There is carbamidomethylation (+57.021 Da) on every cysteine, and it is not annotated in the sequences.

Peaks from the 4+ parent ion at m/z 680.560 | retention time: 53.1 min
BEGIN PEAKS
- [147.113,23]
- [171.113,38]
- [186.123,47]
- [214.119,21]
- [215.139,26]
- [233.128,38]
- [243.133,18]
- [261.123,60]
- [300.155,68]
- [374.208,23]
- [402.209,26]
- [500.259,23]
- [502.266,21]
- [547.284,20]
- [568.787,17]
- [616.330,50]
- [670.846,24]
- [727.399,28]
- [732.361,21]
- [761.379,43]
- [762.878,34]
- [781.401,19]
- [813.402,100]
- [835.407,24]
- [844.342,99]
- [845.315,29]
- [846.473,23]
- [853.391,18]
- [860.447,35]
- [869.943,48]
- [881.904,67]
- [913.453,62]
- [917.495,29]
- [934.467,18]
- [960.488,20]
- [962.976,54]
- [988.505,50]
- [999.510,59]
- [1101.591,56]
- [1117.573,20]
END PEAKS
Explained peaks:
y(1) +K: 147.113
y(6): 732.361
y(15)^2: 853.391
y(16)^2 +G: 881.904
b(4): 402.209
b(8): 844.342
Putative peptide: RSASPDDDLGSSNWEAADLGNEERK (fairly high)
Modifications: none
Share of listed intensity explained: 17%
Observed mass: 2718.211 Da

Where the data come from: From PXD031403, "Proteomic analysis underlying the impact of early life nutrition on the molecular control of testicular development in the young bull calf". The origin of the sample is Bos taurus. Recorded for this sample: material: testes parenchyma. Enzymatic digestion was performed using trypsin. How were the spectra acquired? On Q Exactive, using HCD.